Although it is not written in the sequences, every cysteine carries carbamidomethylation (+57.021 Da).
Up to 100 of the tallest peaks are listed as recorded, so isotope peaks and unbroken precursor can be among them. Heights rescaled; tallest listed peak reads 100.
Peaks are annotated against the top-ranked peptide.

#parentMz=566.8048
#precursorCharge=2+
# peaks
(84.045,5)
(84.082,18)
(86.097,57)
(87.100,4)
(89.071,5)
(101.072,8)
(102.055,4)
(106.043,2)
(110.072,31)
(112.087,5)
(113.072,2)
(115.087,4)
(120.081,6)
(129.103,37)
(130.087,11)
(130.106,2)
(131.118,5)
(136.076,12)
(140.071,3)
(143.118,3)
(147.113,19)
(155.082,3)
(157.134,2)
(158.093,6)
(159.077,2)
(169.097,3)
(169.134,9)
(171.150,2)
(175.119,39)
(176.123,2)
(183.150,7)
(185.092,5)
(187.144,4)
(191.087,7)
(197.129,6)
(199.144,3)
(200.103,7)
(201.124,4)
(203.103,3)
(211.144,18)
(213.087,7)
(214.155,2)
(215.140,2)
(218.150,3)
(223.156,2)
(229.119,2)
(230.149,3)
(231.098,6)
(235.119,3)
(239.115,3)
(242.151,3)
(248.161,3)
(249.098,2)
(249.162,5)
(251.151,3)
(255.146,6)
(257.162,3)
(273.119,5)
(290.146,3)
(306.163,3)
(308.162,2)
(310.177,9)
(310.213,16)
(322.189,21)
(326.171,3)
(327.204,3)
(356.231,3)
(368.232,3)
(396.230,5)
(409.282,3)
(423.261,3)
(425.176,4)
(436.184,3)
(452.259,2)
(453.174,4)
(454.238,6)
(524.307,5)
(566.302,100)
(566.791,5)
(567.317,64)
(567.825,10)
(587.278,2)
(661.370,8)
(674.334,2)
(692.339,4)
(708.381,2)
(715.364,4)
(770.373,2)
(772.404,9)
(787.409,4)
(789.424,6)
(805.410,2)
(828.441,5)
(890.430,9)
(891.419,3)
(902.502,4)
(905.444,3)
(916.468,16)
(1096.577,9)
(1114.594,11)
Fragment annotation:
| m/z | ion |
|---|---|
| 84.045 | immonium E-H2O |
| 84.082 | immonium K-NH3 |
| 86.097 | immonium L/I |
| 87.100 | immonium L/I 13C |
| 101.072 | immonium Q |
| 102.055 | a1+ |
| 110.072 | immonium H |
| 129.103 | y1-H2O+ |
| 130.087 | y1-NH3+ |
| 130.106 | y1-H2O+ 13C |
| 136.076 | immonium Y |
| 147.113 | y1+ |
| 203.103 | a2+ |
| 213.087 | b2-H2O+ |
| 231.098 | b2+ |
| 310.177 | y2+ |
| 326.171 | b3-H2O+ |
| 423.261 | y3+ |
| 524.307 | y4+ |
| 661.370 | y5+ |
| 692.339 | b6-H2O+ |
| 772.404 | y6-NH3+ |
| 789.424 | y6+ |
| 902.502 | y7+ |
Proposed sequence: ETIQHTLYK (very strong, 99%)
Mods: none; Molecular formula: C51H81N13O16; Theoretical neutral mass: 1131.5924 Da; Share of listed intensity explained: 33%; Cleavages seen: 7 of 8; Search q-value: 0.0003; Precursor neutral mass: 1131.595 Da

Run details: Organism: Streptomyces rimosus subsp. rimosus. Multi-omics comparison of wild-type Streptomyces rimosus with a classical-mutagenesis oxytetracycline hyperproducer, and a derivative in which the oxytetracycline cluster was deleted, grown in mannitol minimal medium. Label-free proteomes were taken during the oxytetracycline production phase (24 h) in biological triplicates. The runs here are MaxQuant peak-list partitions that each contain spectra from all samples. Conditions of this sample: material: cells. Protein digestion was performed with trypsin. MS instrument: Q Exactive HF. Charge deconvolution was applied to those fragments whose charge was readable.